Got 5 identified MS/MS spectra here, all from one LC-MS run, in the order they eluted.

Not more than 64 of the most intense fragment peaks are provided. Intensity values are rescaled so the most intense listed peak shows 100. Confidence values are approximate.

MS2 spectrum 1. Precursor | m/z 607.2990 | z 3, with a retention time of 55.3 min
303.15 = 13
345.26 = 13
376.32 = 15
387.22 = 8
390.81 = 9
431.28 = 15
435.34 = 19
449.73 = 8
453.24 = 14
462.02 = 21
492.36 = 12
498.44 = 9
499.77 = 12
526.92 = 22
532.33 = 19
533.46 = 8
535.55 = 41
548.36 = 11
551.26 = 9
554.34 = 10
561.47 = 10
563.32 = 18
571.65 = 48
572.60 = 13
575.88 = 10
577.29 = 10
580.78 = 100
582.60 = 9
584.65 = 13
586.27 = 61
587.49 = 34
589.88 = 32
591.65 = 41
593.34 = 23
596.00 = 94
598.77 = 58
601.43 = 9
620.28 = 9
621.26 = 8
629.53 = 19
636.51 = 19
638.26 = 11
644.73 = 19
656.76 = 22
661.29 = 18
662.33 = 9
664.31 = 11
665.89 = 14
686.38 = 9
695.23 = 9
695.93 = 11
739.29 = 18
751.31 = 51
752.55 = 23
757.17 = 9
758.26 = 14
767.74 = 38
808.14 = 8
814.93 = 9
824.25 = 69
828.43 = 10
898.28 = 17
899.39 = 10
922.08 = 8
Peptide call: (+229.16)-GYTSIFNM(+15.99)ETQQR [near certain]
Formula: C75[13C]4H123N20[15N]O26S
Marked peaks:
- 303.15: y2
- 431.28: y3
- 532.33: y4
- 661.29: y5
- 808.14: y6
- 462.02: y7++
- 535.55: y8++
- 591.65: y9++
- 767.74: y12++
- 551.26: b3
- 638.26: b4
- 751.31: b5
- 449.73: b6++
- 580.78: b8++
- 644.73: b9++
- 695.23: b10++
- 620.28: b4-H2O
- 601.43: prec-H2O+++
- 533.46: y4 isotope
- 662.33: y5 isotope

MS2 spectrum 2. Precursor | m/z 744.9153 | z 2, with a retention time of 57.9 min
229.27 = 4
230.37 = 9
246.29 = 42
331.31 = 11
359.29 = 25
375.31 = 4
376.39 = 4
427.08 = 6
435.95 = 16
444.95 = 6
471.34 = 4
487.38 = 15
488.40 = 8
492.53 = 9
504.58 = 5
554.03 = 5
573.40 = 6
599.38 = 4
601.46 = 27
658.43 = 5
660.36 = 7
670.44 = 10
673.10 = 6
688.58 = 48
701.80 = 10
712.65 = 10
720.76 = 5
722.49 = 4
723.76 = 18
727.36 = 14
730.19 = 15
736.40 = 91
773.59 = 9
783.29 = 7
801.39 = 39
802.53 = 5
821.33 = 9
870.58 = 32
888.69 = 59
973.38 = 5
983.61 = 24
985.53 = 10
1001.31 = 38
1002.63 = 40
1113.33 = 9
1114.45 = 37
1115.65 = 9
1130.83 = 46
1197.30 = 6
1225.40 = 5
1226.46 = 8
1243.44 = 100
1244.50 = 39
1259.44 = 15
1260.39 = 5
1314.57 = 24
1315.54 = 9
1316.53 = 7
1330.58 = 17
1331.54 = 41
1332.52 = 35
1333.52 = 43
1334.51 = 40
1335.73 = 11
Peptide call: (+229.16)-EQNSLSLLEAR [near certain]
Formula: C60[13C]4H110N17[15N]O22
Marked peaks:
- 246.29: y2
- 375.31: y3
- 688.58: y6
- 888.69: y8
- 444.95: y8++
- 1002.63: y9
- 1130.83: y10
- 359.29: b1
- 487.38: b2
- 1314.57: b10
- 229.27: y2-NH3
- 471.34: y4-NH3
- 435.95: y8-H2O++
- 985.53: y9-NH3
- 870.58: b6-H2O
- 983.61: b7-H2O
- 331.31: a1
- 573.40: a3
- 660.36: a4
- 773.59: a5
- 601.46: y5 or b3
- 670.44: b4-H2O or y6-H2O
- 801.39: y7 or b5
- 736.40: prec-H2O++
- 1315.54: b10 isotope

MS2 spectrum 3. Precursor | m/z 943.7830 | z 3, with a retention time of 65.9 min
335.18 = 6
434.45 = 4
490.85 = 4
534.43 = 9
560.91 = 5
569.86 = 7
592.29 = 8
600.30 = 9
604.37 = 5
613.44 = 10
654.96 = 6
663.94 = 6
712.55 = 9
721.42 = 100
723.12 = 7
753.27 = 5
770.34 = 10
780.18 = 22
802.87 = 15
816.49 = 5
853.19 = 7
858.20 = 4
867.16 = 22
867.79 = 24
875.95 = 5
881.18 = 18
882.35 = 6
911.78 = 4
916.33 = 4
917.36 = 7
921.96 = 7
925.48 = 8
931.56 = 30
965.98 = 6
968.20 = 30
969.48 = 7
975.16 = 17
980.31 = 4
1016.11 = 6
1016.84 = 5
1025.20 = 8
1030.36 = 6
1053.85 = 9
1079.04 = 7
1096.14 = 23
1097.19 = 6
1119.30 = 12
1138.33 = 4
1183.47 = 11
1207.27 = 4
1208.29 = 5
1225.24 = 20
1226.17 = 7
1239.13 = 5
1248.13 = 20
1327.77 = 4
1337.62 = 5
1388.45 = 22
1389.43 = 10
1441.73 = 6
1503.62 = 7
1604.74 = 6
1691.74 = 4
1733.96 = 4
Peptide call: (+229.16)-VRDGLPLSASTDYEQSTGMQEC(+57.02)R [near certain]
Formula: C113[13C]4H190N33[15N]O43S2
Marked peaks:
- 335.18: y2
- 592.29: y4
- 723.12: y5
- 780.18: y6
- 881.18: y7
- 968.20: y8
- 1096.14: y9
- 1225.24: y10
- 1388.45: y11
- 1503.62: y12
- 925.48: y16++
- 1030.36: y18++
- 600.30: b3
- 770.34: b5
- 980.31: b7
- 490.85: b7++
- 534.43: b8++
- 569.86: b9++
- 663.94: b11++
- 1441.73: b12
- 721.42: b12++
- 1604.74: b13
- 867.79: b14++
- 931.56: b15++
- 975.16: b16++
- 1053.85: b18++
- 1119.30: b19++
- 1183.47: b20++
- 1248.13: b21++
- 1207.27: y10-H2O
- 1208.29: y10-NH3
- 916.33: y16-H2O++
- 753.27: b5-NH3
- 965.98: b16-H2O++
- 1239.13: b21-H2O++
- 613.44: b10++ or y10++
- 802.87: y13++ or b13++
- 882.35: y7 isotope
- 1097.19: y9 isotope
- 1226.17: y10 isotope
- 1389.43: y11 isotope

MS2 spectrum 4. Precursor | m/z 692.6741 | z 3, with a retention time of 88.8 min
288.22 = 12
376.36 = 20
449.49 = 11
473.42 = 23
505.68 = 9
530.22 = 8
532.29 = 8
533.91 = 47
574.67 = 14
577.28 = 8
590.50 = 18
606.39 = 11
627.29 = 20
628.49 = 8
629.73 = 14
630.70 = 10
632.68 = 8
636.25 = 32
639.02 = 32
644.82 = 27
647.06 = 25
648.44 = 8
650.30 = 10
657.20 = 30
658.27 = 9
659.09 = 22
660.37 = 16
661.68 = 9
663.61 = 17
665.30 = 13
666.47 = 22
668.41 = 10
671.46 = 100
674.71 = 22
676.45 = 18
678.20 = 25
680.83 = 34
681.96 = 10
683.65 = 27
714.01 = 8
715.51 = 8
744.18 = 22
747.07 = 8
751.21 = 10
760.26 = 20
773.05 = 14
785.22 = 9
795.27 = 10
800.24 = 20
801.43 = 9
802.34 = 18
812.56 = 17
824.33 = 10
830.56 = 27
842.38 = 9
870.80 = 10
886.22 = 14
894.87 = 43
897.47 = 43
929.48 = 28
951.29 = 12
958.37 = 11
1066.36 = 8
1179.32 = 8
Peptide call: (+229.16)-MFYEEHLHLDDEIR [near certain]
Formula: C90[13C]4H139N22[15N]O28S
Marked peaks:
- 288.22: y2
- 532.29: y4
- 647.06: y5
- 760.26: y6
- 897.47: y7
- 449.49: y7++
- 505.68: y8++
- 574.67: y9++
- 639.02: y10++
- 785.22: y12++
- 671.46: b3
- 800.24: b4
- 929.48: b5
- 1066.36: b6
- 533.91: b6++
- 1179.32: b7
- 590.50: b7++
- 659.09: b8++
- 715.51: b9++
- 773.05: b10++
- 830.56: b11++
- 894.87: b12++
- 951.29: b13++
- 801.43: b4 isotope

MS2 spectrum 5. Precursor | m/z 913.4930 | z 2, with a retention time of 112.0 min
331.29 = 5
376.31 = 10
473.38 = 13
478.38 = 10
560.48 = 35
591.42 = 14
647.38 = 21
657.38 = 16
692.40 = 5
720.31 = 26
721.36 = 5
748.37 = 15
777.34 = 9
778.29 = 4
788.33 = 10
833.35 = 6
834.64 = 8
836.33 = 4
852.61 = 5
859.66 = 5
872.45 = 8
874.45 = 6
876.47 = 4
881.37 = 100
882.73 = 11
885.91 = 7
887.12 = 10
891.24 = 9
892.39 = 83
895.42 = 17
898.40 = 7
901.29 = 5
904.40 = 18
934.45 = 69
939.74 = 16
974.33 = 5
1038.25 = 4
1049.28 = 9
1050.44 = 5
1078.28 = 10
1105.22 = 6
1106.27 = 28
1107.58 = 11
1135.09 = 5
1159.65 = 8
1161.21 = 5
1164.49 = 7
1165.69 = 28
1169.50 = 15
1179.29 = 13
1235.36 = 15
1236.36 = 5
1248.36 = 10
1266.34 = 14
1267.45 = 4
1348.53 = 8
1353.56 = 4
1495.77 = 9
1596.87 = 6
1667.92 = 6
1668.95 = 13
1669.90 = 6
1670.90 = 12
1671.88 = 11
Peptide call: (+229.16)-TFLEGDWTSPSK(+229.16) [near certain]
Formula: C78[13C]8H130N16[15N]2O25
Marked peaks:
- 376.31: y1
- 560.48: y3
- 647.38: y4
- 748.37: y5
- 934.45: y6
- 1049.28: y7
- 1106.27: y8
- 1235.36: y9
- 1348.53: y10
- 1495.77: y11
- 331.29: b1
- 478.38: b2
- 591.42: b3
- 720.31: b4
- 777.34: b5
- 892.39: b6
- 1078.28: b7
- 1179.29: b8
- 1266.34: b9
- 874.45: b6-H2O
- 1248.36: b9-H2O
- 692.40: a4
- 904.40: prec-H2O++
- 721.36: b4 isotope
- 778.29: b5 isotope
- 1236.36: y9 isotope
- 1267.45: b9 isotope

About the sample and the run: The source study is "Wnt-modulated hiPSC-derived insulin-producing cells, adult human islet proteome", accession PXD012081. The sample material stems from Homo sapiens. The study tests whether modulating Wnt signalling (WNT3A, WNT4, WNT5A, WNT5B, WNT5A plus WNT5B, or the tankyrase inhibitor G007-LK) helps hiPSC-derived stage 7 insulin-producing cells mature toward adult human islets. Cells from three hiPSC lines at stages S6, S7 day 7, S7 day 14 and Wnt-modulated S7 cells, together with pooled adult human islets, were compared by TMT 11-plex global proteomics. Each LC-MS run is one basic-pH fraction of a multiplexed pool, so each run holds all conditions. The sample: run type: fraction series; material: hiPSC-derived pancreatic endocrine cells and adult pancreatic islets (mixed in TMT pool); extract: basic pH reversed-phase peptide fraction. Digestion was done with trypsin. Run on Orbitrap Fusion, fragmented with CID. Expect fragment mass errors of up to 0.5 m/z.